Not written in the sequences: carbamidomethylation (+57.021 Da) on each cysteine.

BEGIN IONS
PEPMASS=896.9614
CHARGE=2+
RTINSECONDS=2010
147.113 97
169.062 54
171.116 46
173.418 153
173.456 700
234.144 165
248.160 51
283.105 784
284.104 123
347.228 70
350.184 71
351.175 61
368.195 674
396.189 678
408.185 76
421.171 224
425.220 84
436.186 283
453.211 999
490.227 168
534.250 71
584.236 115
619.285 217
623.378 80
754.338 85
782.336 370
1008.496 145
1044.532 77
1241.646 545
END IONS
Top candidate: (pyro)-QGNLGVPTYQEYIISK
Confidence: firm, 99%
Other candidates: none
Chemical formula: C82H125N19O26; Error: +2.2 ppm; Protein match: Creatinase (HMPREF0397_1178, D5RD93); Position in protein: 88-103
Peaks accounted for:
ion	m/z
y1	147.113
b2	169.062
y2	234.144
b3	283.105
y3	347.228
a4	368.195
b4	396.189
internal YQE	421.171
b5-NH3	436.186
b5	453.211
internal YQEY	584.236
y5	623.378
internal PTYQEY	782.336
y10	1241.646

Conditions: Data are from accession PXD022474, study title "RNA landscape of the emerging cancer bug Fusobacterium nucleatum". The sample originates from Fusobacterium nucleatum subsp. nucleatum ATCC 23726. Conditions of this sample: strain: ATCC 23726. Digest: trypsin. Fragmentation by HCD; spectra measured on Orbitrap Fusion.